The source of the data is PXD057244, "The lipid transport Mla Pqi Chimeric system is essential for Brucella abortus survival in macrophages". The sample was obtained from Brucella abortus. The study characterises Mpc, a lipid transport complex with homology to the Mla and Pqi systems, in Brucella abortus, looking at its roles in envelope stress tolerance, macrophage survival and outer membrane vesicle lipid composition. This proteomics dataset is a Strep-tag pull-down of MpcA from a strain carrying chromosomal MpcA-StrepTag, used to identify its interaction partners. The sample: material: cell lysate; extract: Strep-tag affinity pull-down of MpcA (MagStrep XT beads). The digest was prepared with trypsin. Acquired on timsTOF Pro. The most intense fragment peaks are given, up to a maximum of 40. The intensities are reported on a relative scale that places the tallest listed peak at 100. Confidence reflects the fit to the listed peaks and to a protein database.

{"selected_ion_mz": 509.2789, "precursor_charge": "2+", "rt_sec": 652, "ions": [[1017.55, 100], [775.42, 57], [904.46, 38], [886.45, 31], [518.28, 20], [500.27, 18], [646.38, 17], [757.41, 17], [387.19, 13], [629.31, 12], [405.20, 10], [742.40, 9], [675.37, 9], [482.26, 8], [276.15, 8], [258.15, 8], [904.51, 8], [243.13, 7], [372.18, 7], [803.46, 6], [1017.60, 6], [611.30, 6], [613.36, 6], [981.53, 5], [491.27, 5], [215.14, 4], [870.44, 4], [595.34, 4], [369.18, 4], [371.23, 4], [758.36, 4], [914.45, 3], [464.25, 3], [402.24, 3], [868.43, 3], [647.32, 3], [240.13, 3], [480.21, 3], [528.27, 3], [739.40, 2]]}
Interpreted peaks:
276.15  y2 +EK
405.20  y3 +E
518.28  y4 +I
646.38  y5 +K
775.42  y6 +E
904.46  y7 +E
243.13  b2 +LE
372.18  b3 +E
500.27  b4 +K
613.36  b5 +I
742.40  b6 +E
258.15  y2-H2O
387.19  y3-H2O
757.41  y6-H2O
886.45  y7-H2O
482.26  b4-H2O
595.34  b5-H2O
215.14  a2
1017.55  parent
371.23  internal EKI
Possible identities:
1) LEEKIEEK (prob. 99%)
Modified residues: none
Formula: C44H76N10O17
Error: +4.2 ppm
Matched intensity: 80%
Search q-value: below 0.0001
Protein match: DUF883 domain-containing protein (BruAb1_1648, Q57BL6)
Position in protein: 11-18
Precursor neutral mass: 1016.543 Da
Order not shown by the fragments: E7-K8